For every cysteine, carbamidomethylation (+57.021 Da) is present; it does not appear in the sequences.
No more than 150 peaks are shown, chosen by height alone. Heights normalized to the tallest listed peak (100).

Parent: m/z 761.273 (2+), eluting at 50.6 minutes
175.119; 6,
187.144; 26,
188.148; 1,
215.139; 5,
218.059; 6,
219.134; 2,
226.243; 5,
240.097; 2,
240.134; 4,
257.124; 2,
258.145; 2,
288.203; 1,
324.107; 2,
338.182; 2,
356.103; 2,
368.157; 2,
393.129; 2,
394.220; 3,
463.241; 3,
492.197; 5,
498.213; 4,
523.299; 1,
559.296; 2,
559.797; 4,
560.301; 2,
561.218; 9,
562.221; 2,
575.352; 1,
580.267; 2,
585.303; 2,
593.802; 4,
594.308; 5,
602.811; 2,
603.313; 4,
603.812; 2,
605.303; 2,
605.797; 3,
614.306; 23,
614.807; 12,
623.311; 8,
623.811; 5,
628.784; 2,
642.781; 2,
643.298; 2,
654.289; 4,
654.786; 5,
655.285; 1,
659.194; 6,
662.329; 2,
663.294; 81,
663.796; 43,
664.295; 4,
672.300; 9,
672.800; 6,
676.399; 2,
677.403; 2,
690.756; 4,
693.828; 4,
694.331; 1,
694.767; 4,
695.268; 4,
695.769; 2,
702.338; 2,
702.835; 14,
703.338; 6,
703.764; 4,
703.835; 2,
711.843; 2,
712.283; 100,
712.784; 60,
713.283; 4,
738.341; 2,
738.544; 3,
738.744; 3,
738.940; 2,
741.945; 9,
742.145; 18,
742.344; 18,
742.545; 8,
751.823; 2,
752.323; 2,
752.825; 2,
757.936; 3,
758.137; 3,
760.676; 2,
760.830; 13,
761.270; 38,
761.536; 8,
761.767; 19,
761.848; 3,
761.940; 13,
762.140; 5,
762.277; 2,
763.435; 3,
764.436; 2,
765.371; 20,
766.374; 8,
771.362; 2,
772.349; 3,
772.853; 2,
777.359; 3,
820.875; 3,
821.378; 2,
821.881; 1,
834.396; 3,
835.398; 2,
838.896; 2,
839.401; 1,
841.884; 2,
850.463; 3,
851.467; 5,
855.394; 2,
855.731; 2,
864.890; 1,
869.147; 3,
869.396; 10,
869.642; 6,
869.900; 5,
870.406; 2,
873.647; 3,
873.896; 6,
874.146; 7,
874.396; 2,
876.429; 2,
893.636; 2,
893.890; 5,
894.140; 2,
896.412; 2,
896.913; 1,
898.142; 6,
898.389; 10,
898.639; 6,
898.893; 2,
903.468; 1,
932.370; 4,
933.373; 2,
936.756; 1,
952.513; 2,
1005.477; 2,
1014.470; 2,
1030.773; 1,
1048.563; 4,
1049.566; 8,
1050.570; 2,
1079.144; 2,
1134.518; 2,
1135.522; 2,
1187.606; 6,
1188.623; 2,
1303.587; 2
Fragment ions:
y1 175.119
y2 338.182
y3 498.213
y6 765.371
y7 932.370
b2 324.107
y7-H3PO4 834.396
y10-H3PO4++ 628.784
b3-H3PO4 393.129
b4-H3PO4 492.197
b5-H3PO4 659.194
precursor-H3PO4++ 712.283
precursor++ 761.270
precursor-H3PO4++ iso1 712.784
precursor-H3PO4++ iso2 713.283
precursor++ iso1 761.767
y6 iso1 766.374
y7-H3PO4 iso1 835.398
y7 iso1 933.373
Sequence: S(+79.97)RS(+79.97)VS(+79.97)PGLCYR
How sure: 0.90
Modifications: phosphorylation on S1, phosphorylation on S3 and phosphorylation on S5
Formula: C53H91N18O26P3S
Calculated monoisotopic mass: 1520.5285 Da
Share of listed intensity explained: 30%
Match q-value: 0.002
Neutral mass: 1520.531 Da
Order not fixed by the main ion series: S1-R2, S3-V4, P6-L8

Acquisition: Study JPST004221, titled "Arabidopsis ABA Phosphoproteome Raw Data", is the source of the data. The sample under study is from Arabidopsis thaliana. Recorded for this sample: strain: Col-0; genotype: wild type; material: root; treatment: abscisic acid (ABA); dose: 50 µM; time: 0 min; extract: phosphopeptide enrichment (HAMMOC). Proteolytic enzyme: trypsin. These are HCD spectra acquired on Q Exactive.